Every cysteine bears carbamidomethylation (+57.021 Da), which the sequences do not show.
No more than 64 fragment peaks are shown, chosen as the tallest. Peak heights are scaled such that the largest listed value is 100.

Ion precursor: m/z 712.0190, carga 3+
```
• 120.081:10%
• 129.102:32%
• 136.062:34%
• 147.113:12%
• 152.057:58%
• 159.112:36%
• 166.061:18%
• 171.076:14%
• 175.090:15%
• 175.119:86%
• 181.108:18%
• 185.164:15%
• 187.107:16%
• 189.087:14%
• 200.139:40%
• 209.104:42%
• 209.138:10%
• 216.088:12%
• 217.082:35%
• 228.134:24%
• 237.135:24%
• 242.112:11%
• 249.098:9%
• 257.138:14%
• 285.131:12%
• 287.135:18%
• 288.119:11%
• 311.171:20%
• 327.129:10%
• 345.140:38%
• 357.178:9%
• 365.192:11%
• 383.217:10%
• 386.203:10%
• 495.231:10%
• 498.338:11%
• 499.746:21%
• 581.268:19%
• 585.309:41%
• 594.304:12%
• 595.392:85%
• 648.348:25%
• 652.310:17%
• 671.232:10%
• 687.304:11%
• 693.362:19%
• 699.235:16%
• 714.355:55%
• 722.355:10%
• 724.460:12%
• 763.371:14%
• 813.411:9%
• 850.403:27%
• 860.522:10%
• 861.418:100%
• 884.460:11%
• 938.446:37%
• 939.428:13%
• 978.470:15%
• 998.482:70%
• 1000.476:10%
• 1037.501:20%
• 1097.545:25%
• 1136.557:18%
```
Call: TDAGVHATGQVVHFETTAHR (prob. 0.99)
Formula: C91H140N30O30; Calculated monoisotopic mass: 2133.0352 Da; Error: +0.0 ppm; Matched intensity: 55%; Cleavages seen: 13 of 19; Taxon: Proteus mirabilis; Measured neutral mass: 2133.035 Da
Ions assigned: 175.119: y1+; 383.217: y3+; 585.309: y5+; 714.355: y6+; 861.418: y7+; 998.482: y8+; 499.746: y8++; 1097.545: y9+; 217.082: b2+; 288.119: b3+; 345.140: b4+; 581.268: b6+; 652.310: b7+; 938.446: b10+; 1037.501: b11+; 1136.557: b12+; 327.129: b4-H2O+; 189.087: a2+; 181.108: internal-HA-CO; 200.139: internal-QV-CO; 209.104: internal-HA; 209.138: internal-VH-CO; 228.134: internal-QV; 237.135: internal-VH; 287.135: internal-TGQ; 365.192: internal-AGVH; 386.203: internal-TGQV; 120.081: immonium F

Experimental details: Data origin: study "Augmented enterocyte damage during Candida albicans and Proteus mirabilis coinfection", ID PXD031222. The study covers Candida albicans and Proteus mirabilis HI4320. Experimental condition: strain: HI4320; medium: KBM cell culture medium; treatment: none (unconditioned medium); time: 5 h. Enzymatic digestion was performed using trypsin. MS/MS acquired on Q Exactive HF.